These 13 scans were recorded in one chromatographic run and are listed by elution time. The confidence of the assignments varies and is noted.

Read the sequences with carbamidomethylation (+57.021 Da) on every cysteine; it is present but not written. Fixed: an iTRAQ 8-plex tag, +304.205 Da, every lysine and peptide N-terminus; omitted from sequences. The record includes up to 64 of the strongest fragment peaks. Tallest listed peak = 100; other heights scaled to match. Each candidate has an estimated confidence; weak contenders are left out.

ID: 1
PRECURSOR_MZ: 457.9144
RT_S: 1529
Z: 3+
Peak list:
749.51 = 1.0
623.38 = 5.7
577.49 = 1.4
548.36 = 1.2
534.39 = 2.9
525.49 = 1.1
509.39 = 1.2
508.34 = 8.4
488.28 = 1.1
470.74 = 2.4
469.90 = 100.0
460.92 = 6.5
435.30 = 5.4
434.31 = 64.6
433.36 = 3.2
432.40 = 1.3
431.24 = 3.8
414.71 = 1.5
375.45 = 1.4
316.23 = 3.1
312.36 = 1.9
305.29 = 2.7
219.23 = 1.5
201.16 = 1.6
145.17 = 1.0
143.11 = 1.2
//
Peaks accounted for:
508.34	y(2)
623.38	y(3)
469.90	y(6) 2+
434.31	y(1)-NH3
435.30	y(1)-NH3 isotope
509.39	y(2) isotope
What it could be: {"QNSDDGK": "45%", "none of these": "55%"}

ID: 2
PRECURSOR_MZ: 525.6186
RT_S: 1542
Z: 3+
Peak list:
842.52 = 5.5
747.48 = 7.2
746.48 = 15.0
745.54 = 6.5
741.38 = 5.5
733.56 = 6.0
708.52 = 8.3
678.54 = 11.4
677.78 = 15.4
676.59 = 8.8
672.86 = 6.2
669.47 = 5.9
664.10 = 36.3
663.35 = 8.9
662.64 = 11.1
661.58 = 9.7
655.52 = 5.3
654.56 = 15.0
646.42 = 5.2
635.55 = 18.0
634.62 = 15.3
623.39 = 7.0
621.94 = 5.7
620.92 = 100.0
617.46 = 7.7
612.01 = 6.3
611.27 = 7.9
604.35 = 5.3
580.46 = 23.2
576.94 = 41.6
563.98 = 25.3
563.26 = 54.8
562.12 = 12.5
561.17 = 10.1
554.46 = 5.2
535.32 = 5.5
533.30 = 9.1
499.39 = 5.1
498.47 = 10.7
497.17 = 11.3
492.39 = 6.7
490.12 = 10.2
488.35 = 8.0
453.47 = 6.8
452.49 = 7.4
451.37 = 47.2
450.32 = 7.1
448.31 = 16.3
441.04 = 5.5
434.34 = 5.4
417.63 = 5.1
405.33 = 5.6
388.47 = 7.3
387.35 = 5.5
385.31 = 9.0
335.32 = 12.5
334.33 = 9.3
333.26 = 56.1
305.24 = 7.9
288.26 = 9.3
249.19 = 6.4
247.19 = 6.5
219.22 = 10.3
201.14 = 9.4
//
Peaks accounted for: none made
What it could be: no confident match

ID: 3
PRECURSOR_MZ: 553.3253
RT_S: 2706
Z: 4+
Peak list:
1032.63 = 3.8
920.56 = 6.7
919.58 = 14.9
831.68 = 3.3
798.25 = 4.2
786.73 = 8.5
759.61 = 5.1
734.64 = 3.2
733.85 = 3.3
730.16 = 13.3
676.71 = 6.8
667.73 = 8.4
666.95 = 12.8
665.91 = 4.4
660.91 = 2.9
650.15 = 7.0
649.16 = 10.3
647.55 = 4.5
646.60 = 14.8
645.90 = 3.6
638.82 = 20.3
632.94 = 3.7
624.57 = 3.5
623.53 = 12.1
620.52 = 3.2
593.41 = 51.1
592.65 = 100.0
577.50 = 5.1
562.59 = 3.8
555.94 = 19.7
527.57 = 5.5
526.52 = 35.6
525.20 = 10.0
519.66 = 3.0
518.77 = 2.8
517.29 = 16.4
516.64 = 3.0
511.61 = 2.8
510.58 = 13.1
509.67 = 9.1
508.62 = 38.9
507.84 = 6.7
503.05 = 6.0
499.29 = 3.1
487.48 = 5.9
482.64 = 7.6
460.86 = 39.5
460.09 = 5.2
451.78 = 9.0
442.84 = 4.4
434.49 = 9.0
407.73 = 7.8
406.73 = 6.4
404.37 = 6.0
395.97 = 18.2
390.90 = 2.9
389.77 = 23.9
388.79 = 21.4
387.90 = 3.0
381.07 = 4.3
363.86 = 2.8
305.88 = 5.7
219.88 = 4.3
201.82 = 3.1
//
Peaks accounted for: none made
What it could be: no confident match

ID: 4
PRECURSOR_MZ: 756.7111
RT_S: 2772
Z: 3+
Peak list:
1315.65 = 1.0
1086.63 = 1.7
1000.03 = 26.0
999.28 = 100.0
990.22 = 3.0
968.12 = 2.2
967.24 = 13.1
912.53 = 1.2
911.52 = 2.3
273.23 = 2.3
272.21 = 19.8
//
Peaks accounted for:
272.21	y(2)
1086.63	b(7)
1315.65	b(9)
999.28	b(15) 2+
990.22	b(15)-H2O 2+
What it could be: {"TLFGTM[Oxidation]DTQPPRSEDPR": "60%", "none of these": "40%"}

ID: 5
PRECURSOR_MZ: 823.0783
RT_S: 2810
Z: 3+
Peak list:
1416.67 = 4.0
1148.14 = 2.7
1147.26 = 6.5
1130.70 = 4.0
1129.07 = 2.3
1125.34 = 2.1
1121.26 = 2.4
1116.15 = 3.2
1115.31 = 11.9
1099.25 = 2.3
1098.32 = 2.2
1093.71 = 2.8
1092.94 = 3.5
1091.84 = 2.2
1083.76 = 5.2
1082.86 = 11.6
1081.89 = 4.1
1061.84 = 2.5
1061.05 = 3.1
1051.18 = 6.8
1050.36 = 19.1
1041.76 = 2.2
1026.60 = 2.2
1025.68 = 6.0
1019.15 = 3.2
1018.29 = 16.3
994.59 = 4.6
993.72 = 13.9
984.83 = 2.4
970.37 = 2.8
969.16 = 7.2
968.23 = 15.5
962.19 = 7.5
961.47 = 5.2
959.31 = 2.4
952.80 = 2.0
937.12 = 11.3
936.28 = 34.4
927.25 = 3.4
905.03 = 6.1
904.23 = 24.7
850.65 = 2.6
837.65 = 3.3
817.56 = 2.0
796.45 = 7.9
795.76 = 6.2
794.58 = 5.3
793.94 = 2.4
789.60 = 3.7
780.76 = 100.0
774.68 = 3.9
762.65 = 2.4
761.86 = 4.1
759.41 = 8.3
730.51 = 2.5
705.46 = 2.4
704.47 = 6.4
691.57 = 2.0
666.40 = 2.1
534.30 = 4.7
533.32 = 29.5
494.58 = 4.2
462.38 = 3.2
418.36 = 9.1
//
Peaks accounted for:
794.58	y(6)
968.23	y(17) 2+
1025.68	y(18) 2+
418.36	b(1)
704.47	b(4)
817.56	b(5)
1416.67	b(11)
759.41	b(12) 2+
837.65	b(13) 2+
1147.26	b(18) 2+
533.32	b(2) or y(4)-NH3
705.46	b(4) isotope
What it could be: {"LDGNLPTQSGETRM[Oxidation]PIM[Oxidation]DR": "70%", "none of these": "30%"}

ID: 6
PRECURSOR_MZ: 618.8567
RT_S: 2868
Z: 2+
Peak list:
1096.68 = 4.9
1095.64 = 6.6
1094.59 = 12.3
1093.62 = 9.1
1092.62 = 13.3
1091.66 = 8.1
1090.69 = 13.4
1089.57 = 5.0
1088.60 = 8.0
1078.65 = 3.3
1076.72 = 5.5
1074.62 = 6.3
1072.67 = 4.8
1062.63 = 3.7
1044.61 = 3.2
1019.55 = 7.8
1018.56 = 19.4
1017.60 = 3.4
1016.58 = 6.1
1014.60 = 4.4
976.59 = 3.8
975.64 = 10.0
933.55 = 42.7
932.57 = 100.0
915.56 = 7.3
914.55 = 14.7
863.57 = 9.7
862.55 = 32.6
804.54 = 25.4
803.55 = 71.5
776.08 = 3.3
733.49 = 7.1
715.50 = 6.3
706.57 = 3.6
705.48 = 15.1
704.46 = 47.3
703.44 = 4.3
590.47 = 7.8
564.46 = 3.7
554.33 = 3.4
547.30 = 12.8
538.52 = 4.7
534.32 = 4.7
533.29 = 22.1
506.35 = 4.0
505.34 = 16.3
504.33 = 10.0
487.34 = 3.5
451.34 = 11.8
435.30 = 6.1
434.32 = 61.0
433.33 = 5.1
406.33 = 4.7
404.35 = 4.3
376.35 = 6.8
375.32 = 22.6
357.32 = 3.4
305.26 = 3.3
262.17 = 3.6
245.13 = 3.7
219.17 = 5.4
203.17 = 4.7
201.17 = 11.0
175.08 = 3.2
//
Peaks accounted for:
175.08	y(1)
262.17	y(2)
375.32	y(3)
504.33	y(4)
704.46	y(6)
803.55	y(7)
434.32	b(1)
533.29	b(2)
733.49	b(4)
862.55	b(5)
975.64	b(6)
1062.63	b(7)
245.13	y(2)-NH3
357.32	y(3)-H2O
487.34	y(4)-NH3
715.50	b(4)-H2O
1044.61	b(7)-H2O
406.33	a(1)
505.34	a(2)
376.35	y(3) isotope
435.30	b(1) isotope
534.32	b(2) isotope
705.48	y(6) isotope
804.54	y(7) isotope
863.57	b(5) isotope
976.59	b(6) isotope
What it could be: {"EVSIEISR": "90%"}
Modified residues: only the fixed ones | Molecular formula: C46[13C]7H93N14[15N]O18 | Mass error: -3.2 ppm

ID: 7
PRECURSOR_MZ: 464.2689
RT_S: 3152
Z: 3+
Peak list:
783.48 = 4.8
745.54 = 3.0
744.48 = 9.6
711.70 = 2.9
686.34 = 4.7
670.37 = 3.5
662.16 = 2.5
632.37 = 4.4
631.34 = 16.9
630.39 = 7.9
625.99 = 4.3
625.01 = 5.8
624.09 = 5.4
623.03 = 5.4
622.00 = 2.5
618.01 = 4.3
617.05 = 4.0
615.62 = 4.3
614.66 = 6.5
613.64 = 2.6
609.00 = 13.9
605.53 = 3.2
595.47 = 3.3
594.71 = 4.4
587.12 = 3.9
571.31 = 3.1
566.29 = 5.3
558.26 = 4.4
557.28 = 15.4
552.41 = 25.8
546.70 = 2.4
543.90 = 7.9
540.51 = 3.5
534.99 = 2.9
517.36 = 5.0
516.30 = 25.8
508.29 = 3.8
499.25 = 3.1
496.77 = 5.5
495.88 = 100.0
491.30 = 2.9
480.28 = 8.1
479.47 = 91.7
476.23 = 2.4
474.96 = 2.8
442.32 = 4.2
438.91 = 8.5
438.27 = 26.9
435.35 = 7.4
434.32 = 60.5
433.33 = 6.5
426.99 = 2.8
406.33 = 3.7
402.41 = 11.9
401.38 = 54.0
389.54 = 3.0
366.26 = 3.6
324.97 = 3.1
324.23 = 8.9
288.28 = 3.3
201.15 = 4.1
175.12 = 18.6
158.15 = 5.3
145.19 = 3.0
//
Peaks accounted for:
175.12	y(1)
288.28	y(2)
401.38	y(3)
516.30	y(4)
631.34	y(5)
744.48	y(6)
479.47	y(8) 2+
434.32	b(1)
491.30	b(2)
324.23	b(3) 2+
438.27	b(5) 2+
495.88	b(6) 2+
552.41	b(7) 2+
609.00	b(8) 2+
158.15	y(1)-NH3
630.39	b(3)-NH3
406.33	a(1)
402.41	y(3) isotope
435.35	b(1) isotope
517.36	y(4) isotope
632.37	y(5) isotope
745.54	y(6) isotope
What it could be: {"EGRIDDLLR": "98%"}
Modified residues: only the fixed ones | Molecular formula: C52[13C]7H103N18[15N]O19 | Mass error: -2.4 ppm

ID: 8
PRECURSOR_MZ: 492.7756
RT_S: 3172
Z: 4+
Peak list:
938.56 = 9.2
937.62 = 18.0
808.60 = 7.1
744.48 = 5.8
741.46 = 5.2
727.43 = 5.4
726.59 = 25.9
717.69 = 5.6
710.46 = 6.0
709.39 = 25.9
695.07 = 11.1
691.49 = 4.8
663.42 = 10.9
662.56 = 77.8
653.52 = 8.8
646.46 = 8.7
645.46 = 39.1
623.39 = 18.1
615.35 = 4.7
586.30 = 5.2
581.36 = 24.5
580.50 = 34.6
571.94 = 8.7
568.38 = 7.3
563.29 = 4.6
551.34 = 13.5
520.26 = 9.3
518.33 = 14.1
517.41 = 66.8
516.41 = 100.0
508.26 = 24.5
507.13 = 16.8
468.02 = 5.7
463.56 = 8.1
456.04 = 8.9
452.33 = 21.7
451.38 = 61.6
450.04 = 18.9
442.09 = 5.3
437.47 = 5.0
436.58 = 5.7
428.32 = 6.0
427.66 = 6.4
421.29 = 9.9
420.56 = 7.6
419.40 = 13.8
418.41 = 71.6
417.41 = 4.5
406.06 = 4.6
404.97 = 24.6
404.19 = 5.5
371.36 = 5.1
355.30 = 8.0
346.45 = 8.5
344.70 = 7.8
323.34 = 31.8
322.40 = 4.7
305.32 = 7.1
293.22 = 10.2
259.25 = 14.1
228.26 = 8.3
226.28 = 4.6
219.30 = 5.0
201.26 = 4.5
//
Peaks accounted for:
451.38	y(1)
226.28	y(1) 2+
580.50	y(2)
709.39	y(3)
355.30	y(3) 2+
468.02	y(5) 2+
516.41	y(6) 2+
662.56	y(8) 2+
726.59	y(9) 2+
418.41	b(1)
259.25	b(2) 2+
645.46	b(3)
323.34	b(3) 2+
808.60	b(4)
404.97	b(4) 2+
937.62	b(5)
695.07	b(9) 2+
691.49	y(3)-H2O
571.94	y(7)-H2O 2+
653.52	y(8)-H2O 2+
419.40	b(1) isotope
452.33	y(1) isotope
646.46	b(3) isotope
710.46	y(3) isotope
938.56	b(5) isotope
What it could be: {"LVQYEPPQEEK": "99%"}
Modified residues: only the fixed ones | Molecular formula: C75[13C]14H142N20[15N]2O27 | Mass error: -4.7 ppm

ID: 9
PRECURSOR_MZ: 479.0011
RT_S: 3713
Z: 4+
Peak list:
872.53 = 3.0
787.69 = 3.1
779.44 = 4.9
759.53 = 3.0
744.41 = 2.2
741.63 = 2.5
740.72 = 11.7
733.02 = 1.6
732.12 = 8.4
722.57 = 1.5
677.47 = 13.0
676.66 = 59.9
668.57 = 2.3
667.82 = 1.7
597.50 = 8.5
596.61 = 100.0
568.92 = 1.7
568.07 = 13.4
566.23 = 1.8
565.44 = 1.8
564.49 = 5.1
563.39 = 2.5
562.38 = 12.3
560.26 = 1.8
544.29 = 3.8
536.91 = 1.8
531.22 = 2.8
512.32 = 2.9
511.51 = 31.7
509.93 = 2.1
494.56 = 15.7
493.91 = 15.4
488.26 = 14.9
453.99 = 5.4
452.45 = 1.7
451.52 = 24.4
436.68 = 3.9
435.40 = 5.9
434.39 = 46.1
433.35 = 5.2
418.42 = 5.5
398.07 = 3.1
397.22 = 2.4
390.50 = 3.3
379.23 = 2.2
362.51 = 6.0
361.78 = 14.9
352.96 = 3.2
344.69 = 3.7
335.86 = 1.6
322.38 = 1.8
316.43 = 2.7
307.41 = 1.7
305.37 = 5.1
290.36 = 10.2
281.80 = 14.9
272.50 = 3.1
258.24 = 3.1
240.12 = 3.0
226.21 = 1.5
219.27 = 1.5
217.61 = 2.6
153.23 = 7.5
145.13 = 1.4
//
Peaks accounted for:
397.22	y(6) 2+
453.99	y(7) 2+
511.51	y(8) 2+
568.07	y(9) 2+
596.61	y(10) 2+
676.66	y(11) 2+
451.52	y(11) 3+
740.72	y(12) 2+
493.91	y(12) 3+
434.39	b(1)
562.38	b(2)
281.80	b(2) 2+
361.78	b(3) 2+
779.44	b(4)
544.29	b(2)-H2O
435.40	b(1) isotope
563.39	b(2) isotope
What it could be: {"EQCGLDLSIDRFR": "99%"}
Modified residues: only the fixed ones | Molecular formula: C74[13C]7H133N24[15N]O26S | Mass error: -1.4 ppm

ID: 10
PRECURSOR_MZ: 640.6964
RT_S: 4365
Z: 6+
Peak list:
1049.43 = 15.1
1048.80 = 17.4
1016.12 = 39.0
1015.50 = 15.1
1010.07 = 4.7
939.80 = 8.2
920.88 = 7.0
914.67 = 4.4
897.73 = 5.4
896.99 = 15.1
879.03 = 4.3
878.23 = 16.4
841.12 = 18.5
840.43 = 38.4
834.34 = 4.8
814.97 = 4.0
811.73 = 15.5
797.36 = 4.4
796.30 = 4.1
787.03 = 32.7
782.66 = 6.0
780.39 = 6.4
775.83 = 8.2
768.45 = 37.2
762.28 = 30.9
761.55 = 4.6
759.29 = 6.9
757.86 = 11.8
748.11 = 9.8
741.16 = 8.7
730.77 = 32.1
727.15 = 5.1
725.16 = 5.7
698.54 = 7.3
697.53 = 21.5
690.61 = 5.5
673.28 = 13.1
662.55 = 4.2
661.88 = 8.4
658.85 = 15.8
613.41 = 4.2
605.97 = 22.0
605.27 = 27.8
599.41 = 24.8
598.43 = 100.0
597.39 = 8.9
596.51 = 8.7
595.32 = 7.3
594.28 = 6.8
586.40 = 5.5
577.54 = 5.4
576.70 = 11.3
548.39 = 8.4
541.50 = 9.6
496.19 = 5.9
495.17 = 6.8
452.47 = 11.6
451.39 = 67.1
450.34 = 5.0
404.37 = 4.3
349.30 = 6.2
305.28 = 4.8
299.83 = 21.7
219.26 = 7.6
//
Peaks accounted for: none made
What it could be: unassigned

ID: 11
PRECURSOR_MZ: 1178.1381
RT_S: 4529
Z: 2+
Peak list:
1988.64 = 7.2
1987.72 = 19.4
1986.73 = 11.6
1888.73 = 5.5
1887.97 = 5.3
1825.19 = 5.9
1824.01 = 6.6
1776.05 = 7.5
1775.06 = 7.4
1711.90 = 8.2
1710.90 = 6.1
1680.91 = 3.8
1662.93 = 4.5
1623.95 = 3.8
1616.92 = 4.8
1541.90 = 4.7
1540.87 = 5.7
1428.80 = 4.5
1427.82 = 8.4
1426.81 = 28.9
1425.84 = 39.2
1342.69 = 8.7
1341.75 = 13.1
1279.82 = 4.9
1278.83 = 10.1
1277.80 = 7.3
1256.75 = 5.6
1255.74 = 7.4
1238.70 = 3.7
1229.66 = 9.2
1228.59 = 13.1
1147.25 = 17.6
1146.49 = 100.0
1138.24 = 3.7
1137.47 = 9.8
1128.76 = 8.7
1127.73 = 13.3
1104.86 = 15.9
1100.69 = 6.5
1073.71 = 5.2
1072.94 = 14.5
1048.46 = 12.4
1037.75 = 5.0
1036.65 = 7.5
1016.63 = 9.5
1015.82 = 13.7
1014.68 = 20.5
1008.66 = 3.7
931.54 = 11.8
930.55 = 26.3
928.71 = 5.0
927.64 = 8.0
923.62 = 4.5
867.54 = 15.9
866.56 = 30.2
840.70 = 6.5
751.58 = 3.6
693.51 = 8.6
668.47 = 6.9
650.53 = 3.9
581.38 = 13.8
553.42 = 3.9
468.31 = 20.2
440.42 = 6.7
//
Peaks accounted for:
693.51	y(3)
840.70	y(4)
927.64	y(5)
1014.68	y(6)
1127.73	y(7)
1255.74	y(8)
1425.84	y(10)
1540.87	y(11)
1775.06	y(13)
1887.97	y(14)
468.31	b(1)
581.38	b(2)
668.47	b(3)
930.55	b(5)
1100.69	b(7)
1228.59	b(8)
1341.75	b(9)
1428.80	b(10)
1662.93	b(12)
1104.86	b(14) 2+
1238.70	y(8)-NH3
650.53	b(3)-H2O
440.42	a(1)
553.42	a(2)
928.71	y(5) isotope
931.54	b(5) isotope
1015.82	y(6) isotope
1128.76	y(7) isotope
1229.66	b(8) isotope
1256.75	y(8) isotope
1342.69	b(9) isotope
1426.81	y(10) isotope
1541.90	y(11) isotope
1776.05	y(13) isotope
What it could be: {"YLSM[Oxidation]DGLQISSFKLE": "99%"}
Modified residues: oxidation on M4 | Molecular formula: C92[13C]14H171N23[15N]2O32S | Mass error: -1.6 ppm

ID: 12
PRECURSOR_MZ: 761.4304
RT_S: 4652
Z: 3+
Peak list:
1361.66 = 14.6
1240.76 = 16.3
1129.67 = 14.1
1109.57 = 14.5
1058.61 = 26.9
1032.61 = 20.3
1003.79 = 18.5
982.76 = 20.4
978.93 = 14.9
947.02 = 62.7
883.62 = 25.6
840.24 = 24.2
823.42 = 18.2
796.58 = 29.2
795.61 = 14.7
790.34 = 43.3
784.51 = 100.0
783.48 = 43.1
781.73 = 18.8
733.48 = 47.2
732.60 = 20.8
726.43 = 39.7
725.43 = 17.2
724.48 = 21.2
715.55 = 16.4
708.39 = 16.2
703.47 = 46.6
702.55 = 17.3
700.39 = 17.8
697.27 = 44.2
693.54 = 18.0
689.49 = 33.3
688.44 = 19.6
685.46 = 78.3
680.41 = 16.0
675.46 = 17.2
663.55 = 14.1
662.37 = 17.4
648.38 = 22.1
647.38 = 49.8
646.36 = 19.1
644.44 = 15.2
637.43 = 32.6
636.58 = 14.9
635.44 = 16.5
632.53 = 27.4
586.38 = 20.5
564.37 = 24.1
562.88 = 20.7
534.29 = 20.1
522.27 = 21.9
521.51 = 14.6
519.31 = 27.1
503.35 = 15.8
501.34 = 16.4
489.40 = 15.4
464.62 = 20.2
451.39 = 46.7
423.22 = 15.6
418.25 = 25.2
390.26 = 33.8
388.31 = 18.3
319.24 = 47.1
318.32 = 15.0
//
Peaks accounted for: none made
What it could be: no reliable match

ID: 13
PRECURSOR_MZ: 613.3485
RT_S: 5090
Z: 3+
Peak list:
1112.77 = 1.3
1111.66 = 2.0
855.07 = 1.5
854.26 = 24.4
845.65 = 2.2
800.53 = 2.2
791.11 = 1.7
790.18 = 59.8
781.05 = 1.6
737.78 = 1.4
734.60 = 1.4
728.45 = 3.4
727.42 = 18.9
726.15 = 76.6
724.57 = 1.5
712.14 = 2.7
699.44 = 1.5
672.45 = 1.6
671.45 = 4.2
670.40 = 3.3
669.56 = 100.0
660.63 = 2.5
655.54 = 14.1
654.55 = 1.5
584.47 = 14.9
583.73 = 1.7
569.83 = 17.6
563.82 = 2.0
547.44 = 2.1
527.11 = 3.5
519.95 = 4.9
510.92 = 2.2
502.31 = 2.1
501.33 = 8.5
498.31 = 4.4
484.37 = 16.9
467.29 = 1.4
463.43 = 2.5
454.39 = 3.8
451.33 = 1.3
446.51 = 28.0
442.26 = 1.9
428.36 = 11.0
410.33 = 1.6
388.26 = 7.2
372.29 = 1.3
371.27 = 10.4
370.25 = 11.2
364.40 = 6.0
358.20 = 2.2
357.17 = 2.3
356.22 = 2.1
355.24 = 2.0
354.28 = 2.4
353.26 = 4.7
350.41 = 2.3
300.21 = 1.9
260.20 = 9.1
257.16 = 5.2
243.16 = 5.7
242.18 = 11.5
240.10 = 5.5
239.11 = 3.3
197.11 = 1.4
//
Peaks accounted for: none made
What it could be: unidentified

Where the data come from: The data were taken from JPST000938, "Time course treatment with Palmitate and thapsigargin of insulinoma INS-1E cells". Species: Rattus rattus. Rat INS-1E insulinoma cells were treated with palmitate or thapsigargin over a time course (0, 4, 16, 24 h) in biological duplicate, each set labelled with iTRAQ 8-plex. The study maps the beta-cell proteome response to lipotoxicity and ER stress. Recorded for this sample: material: INS-1E insulinoma cells; strain: INS-1E. Digest: trypsin. Setup: LTQ Orbitrap Velos, CID. Fragments were measured at unit resolution, so match them within 0.5 m/z.